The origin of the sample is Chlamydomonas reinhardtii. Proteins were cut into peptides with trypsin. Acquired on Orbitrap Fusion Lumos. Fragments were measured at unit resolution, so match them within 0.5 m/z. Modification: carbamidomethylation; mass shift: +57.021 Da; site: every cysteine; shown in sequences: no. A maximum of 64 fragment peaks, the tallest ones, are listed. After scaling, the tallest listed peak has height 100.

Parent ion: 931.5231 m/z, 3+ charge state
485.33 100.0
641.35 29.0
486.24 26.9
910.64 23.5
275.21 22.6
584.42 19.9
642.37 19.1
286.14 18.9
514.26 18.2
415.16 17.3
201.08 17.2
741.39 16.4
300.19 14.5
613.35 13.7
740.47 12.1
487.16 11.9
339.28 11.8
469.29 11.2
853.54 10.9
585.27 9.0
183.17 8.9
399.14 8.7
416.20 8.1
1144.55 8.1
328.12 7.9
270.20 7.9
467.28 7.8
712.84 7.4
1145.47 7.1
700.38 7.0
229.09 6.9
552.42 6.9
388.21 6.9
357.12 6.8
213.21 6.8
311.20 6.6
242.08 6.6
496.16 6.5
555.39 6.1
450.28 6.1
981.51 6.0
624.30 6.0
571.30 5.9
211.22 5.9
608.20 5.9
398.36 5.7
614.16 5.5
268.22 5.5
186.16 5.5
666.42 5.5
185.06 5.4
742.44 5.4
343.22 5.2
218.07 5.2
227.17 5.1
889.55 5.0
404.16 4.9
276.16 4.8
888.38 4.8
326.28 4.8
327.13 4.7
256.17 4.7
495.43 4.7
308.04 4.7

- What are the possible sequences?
  DLGEVVGAFAANPASSLVLAGLVGVPLGAK
P(correct): 99%

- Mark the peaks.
  218.07 (y_2), 275.21 (y_3), 388.21 (y_4), 485.33 (y_5), 584.42 (y_6), 641.35 (y_7), 740.47 (y_8), 853.54 (y_9), 910.64 (y_10), 229.09 (b_2), 286.14 (b_3), 415.16 (b_4), 514.26 (b_5), 613.35 (b_6), 741.39 (b_8), 888.38 (b_9), 1144.55 (b_12), 700.38 (b_15++), 467.28 (y_5-H2O), 268.22 (b_3-H2O), 496.16 (b_5-H2O), 201.08 (a_2 or y_2-NH3), 486.24 (y_5 isotope), 585.27 (y_6 isotope), 614.16 (b_6 isotope), 742.44 (b_8 isotope), 1145.47 (b_12 isotope)

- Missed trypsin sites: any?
  None were missed.

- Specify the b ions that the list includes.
  b2, b3, b4, b5, b6, b8, b9, b12 and b15.